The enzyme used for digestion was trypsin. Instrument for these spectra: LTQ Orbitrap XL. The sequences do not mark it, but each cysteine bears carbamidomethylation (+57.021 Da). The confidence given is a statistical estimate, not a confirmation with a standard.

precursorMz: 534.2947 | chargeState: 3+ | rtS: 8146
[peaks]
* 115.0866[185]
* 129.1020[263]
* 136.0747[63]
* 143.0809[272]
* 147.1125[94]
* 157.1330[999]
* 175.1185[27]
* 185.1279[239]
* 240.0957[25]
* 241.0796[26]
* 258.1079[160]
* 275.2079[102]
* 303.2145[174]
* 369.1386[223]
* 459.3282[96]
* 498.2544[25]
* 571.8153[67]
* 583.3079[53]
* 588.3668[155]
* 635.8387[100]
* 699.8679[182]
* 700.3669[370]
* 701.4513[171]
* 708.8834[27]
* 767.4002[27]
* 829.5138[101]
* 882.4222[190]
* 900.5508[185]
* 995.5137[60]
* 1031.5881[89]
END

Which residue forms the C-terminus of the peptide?
The residue is lysine (K).

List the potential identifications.
ALQEQMAQLEALKK (confidence 0.99)

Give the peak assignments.
y1-H2O (129.1020), y1 (147.1125), a2 (157.1330), b2 (185.1279), internal QE-H2O (240.0957), internal QE (258.1079), y2 (275.2079), y4 (459.3282), y10-NH3 2+ (571.8153), y5 (588.3668), y11-H2O 2+ (635.8387), y12-H2O 2+ (699.8679), y12-NH3 2+ (700.3669), y6 (701.4513), y12 2+ (708.8834), y7 (829.5138), y8 (900.5508), y9 (1031.5881)

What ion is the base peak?
Peak m/z 157.1330 -> a2: the first 2 residues (AL), charge 1+, minus CO.